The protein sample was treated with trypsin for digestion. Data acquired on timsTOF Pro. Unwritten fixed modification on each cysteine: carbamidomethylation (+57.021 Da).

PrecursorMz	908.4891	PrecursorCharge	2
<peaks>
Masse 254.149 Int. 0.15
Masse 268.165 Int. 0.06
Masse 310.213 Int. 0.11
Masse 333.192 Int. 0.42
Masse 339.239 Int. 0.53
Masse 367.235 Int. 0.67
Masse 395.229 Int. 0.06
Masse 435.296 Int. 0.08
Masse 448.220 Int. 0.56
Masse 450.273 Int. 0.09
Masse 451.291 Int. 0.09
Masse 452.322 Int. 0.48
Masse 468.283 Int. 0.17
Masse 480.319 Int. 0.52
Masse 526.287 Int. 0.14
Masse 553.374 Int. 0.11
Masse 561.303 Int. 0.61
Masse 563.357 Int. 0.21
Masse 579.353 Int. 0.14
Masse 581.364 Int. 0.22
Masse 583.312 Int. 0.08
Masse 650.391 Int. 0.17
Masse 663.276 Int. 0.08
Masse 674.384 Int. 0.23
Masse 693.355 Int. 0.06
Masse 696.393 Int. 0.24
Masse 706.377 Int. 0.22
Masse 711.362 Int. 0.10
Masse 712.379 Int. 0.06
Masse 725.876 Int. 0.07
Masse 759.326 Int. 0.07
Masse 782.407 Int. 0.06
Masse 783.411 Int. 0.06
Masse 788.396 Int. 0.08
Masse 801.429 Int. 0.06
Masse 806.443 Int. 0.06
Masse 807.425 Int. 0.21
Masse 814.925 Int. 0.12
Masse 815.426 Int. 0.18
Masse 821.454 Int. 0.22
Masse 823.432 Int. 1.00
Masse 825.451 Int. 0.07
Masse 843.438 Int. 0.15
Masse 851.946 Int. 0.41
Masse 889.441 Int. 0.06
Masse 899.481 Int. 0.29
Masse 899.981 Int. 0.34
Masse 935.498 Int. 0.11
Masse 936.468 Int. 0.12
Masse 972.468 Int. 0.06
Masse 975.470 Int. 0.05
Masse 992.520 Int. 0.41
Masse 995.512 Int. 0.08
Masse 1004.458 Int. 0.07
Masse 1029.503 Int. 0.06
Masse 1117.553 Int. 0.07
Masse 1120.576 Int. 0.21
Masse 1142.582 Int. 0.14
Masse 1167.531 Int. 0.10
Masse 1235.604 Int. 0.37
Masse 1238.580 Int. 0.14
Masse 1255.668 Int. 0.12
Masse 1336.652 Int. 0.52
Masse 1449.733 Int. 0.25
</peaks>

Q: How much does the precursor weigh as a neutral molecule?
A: From (m/z − 1.00728) × 2 we get 1814.964 Da.

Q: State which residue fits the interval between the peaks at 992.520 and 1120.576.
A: A difference of 128.056 is observed; it matches glutamine (Q), residue mass 128.059.

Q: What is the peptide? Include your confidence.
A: LGPVLTDQANFIVDWK
Match confidence: 0.95
Runners-up: LGPVLTDQANFVIDWK, probability 0.05

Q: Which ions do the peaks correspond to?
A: y14 2+ (823.43) | b4 (367.24) | y3 (448.22) | a4 (339.24) | b5 (480.32) | y11 (1336.65) | a5 (452.32) | y2 (333.19) | y15 2+ (851.95) | y8 (992.52) | y10 (1235.60) | parent-NH3 2+ (899.98) | parent-H2O 2+ (899.48) | y12 (1449.73) | b7 (696.39) | b6 (581.36) | y9 (1120.58) | b6-H2O (563.36) | y14-NH3 2+ M+1 (815.43) | y15-NH3 2+ (843.44) | internal GPV (254.15) | internal PVLTD (526.29) | y14-NH3 2+ (814.93) | internal PVL (310.21) | a6 (553.37) | b8-H2O (806.44) | b3 (268.17)

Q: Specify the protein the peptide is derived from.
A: ribose-5-phosphate isomerase (KXQ929_LOCUS53293, A0A820RDL5, Adineta steineri), residues 94 to 109.